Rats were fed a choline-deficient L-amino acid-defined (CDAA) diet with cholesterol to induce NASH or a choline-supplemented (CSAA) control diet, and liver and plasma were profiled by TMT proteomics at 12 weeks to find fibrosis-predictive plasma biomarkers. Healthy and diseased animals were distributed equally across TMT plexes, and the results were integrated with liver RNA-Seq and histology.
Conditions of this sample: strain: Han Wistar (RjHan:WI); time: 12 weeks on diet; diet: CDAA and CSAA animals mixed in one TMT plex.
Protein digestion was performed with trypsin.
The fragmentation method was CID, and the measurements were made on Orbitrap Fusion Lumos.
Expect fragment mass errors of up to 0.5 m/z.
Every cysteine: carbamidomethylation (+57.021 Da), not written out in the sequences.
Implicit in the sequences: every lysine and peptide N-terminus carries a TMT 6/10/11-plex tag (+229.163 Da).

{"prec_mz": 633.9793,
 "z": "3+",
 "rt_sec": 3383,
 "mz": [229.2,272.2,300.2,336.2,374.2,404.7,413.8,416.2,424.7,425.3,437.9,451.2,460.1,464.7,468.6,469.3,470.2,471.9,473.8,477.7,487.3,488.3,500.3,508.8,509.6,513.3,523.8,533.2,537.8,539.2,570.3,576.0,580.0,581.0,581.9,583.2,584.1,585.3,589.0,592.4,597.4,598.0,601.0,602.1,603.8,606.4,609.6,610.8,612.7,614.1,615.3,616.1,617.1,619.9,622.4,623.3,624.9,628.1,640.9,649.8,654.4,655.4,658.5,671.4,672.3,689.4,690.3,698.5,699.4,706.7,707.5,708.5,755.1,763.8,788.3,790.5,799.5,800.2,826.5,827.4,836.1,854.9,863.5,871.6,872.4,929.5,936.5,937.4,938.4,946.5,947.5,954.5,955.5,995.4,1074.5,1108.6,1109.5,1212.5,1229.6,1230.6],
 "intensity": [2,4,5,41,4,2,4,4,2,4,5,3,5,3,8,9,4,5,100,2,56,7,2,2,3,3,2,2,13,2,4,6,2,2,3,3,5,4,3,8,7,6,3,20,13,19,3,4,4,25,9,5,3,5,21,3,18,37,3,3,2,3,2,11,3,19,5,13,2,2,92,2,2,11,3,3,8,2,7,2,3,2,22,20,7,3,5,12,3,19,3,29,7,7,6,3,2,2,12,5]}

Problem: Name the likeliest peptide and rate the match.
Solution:
#1 ARVDCDQHSDIAQR - 99%

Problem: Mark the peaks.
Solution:
| m/z | ion |
|---|---|
| 336.2 | b4++ |
| 374.2 | y3 |
| 413.8 | y7++ |
| 473.8 | b6++ |
| 477.7 | y8++ |
| 487.3 | y4 |
| 488.3 | y4 isotope |
| 537.8 | b7++ |
| 606.4 | b8++ or y10-H2O++ |
| 615.3 | y10++ |
| 628.1 | parent-H2O+++ |
| 649.8 | b9++ |
| 671.4 | b4 |
| 689.4 | y6 |
| 690.3 | y6 isotope |
| 698.5 | b10-H2O++ |
| 707.5 | b10++ |
| 763.8 | b11++ |
| 799.5 | b12++ |
| 826.5 | y7 |
| 827.4 | y7 isotope |
| 863.5 | b13++ |
| 937.4 | y8-NH3 |
| 938.4 | y8-NH3 isotope |
| 946.5 | b6 |
| 947.5 | b6 isotope |
| 954.5 | y8 |
| 955.5 | y8 isotope |
| 1074.5 | b7 |
| 1229.6 | y10 |
| 1230.6 | y10 isotope |

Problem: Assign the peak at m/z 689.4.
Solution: m/z 689.4: y6, the last 6 residues (SDIAQR), charge 1+.